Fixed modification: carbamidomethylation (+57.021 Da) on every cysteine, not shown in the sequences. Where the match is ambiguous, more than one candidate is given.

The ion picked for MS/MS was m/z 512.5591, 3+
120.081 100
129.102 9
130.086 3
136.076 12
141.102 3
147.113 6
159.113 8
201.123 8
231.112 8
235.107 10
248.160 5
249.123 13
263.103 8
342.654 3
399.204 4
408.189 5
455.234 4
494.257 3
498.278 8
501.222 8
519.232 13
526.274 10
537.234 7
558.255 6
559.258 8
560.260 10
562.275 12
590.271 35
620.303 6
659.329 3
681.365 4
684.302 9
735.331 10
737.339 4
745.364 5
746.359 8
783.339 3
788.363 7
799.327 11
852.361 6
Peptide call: RM[Oxidation]AGSAFDFENM[Oxidation]K (confidence 99%)
Formula: C64H98N18O22S2; Precursor error: +0.7 ppm; Share of listed intensity explained: 71%; Backbone bonds with an ion: 7 of 12; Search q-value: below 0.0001; Protein match: Rab GDP dissociation inhibitor alpha (Gdi1, P50396); Organism: Mus musculus; Measured neutral mass: 1534.655 Da; Residues whose order the peaks leave open: R1-S5, N11-M12
Assignments:
147.113  y1
408.189  y3
537.234  y4
684.302  y5
342.654  y5^2
799.327  y6
519.232  b5
590.271  b6
737.339  b7
852.361  b8
129.102  y1-18
130.086  y1-17
620.303  y5-64
735.331  y6-64
455.234  b5-64
501.222  b5-18
526.274  b6-64
788.363  b8-64
562.275  a6
235.107  internal FD-28
263.103  internal FD
120.081  imm. F

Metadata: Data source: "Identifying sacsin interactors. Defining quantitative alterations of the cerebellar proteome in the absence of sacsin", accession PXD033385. Species listed for the study: Homo sapiens and Mus musculus. Digestion of the proteins employed trypsin. Fragmentation type: HCD.